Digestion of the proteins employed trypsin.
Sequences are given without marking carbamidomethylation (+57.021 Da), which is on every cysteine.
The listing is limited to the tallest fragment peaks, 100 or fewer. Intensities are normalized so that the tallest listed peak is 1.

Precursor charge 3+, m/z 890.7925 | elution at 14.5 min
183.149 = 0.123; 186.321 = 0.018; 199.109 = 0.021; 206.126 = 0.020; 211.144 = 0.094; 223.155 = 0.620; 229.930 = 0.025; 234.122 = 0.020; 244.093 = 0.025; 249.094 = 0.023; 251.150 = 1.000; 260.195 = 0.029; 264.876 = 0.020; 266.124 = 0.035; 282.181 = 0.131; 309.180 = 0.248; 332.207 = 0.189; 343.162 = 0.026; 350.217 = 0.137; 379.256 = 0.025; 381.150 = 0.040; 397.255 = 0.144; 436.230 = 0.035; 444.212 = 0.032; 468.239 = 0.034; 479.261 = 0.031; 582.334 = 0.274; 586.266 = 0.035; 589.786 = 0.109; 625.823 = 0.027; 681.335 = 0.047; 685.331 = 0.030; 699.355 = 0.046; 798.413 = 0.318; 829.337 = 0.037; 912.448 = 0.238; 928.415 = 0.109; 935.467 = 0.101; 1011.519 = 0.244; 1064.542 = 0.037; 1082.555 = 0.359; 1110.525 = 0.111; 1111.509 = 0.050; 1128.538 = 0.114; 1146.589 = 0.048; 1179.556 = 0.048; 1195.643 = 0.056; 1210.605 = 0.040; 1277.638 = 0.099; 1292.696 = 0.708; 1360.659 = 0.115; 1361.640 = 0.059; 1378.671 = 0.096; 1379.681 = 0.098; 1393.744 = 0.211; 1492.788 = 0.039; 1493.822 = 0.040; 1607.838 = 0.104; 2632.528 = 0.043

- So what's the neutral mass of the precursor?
  2669.356 Da, i.e. (m/z − 1.00728) × 3.

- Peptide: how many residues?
  24 residues in total.

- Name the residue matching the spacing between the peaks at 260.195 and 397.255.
  Difference 137.060, in line with histidine (H) (residue mass 137.059).

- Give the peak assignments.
  260.195: y2 | 397.255: y3 | 582.334: y5 | 912.448: y8 | 1011.519: y9 | 1082.555: y10 | 1195.643: y11 | 1292.696: y12 | 1393.744: y13 | 1607.838: y15 | 1210.605: y22++ | 251.150: b2 | 350.217: b3 | 479.261: b4 | 798.413: b7 | 935.467: b8 | 468.239: b8++ | 589.786: b10++ | 1277.638: b11 | 1378.671: b12 | 1064.542: y10-H2O | 332.207: b3-H2O | 681.335: b6-H2O | 1360.659: b12-H2O | 1361.640: b12-NH3 | 1128.538: b21-H2O++ | 223.155: a2 | 183.149: int(PI-CO) | 199.109: int(TP) | 211.144: int(PI) | 244.093: int(QD) | 266.124: int(HQ) | 282.181: int(PIA) | 343.162: int(QDV) | 381.150: int(HQD) | 436.230: int(GQHL) | 1379.681: b12 iso1

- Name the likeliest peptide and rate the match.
  HLVEYGVHQDVTPIAVNTDGQHLK
Conf.: 99%

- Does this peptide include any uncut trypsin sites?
  Missed sites: 0.